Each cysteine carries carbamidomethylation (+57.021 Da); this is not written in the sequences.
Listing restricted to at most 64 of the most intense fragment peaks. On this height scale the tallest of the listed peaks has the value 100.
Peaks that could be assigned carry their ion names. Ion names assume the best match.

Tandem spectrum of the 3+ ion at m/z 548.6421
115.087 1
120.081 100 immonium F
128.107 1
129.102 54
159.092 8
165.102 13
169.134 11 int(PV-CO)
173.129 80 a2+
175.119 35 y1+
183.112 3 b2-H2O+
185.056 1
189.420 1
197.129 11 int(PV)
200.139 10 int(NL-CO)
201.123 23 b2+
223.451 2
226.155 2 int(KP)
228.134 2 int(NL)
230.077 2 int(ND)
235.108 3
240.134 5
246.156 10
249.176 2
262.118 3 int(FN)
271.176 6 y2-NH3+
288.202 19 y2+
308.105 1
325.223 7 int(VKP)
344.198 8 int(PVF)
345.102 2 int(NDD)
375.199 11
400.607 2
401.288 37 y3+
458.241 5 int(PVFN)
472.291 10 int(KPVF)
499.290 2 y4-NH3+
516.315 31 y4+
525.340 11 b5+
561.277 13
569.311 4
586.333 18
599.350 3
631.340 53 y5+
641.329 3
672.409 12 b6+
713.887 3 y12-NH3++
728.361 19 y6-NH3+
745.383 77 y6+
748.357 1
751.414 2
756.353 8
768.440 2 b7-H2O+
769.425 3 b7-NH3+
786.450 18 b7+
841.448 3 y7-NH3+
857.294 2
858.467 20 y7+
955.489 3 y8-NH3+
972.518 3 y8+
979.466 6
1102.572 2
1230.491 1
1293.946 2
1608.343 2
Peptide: TVKPVFNLNDDIIR
ID confidence: high, 99%
Molecular formula: C74H122N20O22 | Intensity explained: 78% | Protein: Zinc-ribbon domain-containing protein (NVIE_018880, A0A060HRI8) | Stretches of unproven order: T1-V2, K3-V5

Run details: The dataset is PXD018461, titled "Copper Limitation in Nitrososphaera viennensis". The sample material stems from Nitrososphaera viennensis EN76. Digestion of the proteins employed trypsin. Acquisition instrument: Q Exactive Plus. Fragment peaks have been charge-reduced to 1+ wherever their charge could be determined.